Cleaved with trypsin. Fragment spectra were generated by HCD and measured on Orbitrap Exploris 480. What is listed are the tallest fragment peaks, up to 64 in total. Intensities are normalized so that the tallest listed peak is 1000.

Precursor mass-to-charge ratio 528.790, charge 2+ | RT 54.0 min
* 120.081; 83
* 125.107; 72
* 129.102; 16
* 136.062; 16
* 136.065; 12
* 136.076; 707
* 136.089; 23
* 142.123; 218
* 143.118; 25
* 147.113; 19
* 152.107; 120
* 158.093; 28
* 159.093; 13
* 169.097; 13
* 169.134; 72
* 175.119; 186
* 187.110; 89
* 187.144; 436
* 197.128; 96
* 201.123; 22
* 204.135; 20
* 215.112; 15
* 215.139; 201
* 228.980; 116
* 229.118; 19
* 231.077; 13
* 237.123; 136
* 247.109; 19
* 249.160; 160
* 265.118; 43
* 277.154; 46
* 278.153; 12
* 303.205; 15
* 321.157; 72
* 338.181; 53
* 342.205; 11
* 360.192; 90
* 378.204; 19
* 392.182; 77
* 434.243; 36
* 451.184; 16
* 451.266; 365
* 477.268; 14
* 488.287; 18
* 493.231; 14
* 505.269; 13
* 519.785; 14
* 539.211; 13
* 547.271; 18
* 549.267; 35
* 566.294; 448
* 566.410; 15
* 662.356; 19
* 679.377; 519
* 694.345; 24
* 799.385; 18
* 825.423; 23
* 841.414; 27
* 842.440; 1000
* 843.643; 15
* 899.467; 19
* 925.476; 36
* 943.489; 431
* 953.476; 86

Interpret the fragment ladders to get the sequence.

For precursor m/z 528.790 and charge 2+: neutral mass 1055.565 Da.

From the C-terminus, the y series, with water plus one proton (19.018) as its origin:
y1 175.119: +156.101 = R
y2 338.181: +163.062 = Y
y3 451.266: +113.085 = L/I
y4 566.294: +115.028 = D
y5 679.377: +113.083 = L/I
y6 842.440: +163.063 = Y
y7 943.489: +101.049 = T
Beyond the last y ion, up to the whole peptide (MH+): 113.08 = L/I

For the b series, read from the N-terminus and start from a proton (1.007):
b2 215.139: +214.132 = possibly L/I + T (order not shown)
b3 378.204: +163.065 = Y

The peptide matched here is LTYLDLYR; its mass is calculated as 1055.565 Da. The ladders do not distinguish L from I.

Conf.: confident
Fragment ions:
immonium Y: 136.076
y1-17: 158.093
y1: 175.119
a2: 187.144
b2-18: 197.128
LD-28 internal: 201.123
b2: 215.139
LD internal: 229.118
TY-28 internal: 237.123
TY-18 internal: 247.109
YL-28 internal: 249.160
TY internal: 265.118
YL internal: 277.154
y2-17: 321.157
y2: 338.181
LDL internal: 342.205
b3-18: 360.192
b3: 378.204
YLD internal: 392.182
y3-17: 434.243
y3: 451.266
TYLD internal: 493.231
YLDL internal: 505.269
p-18^2+: 519.785
y4-17: 549.267
y4: 566.294
y5-17: 662.356
y5: 679.377
y6: 842.440
y7-18: 925.476
y7: 943.489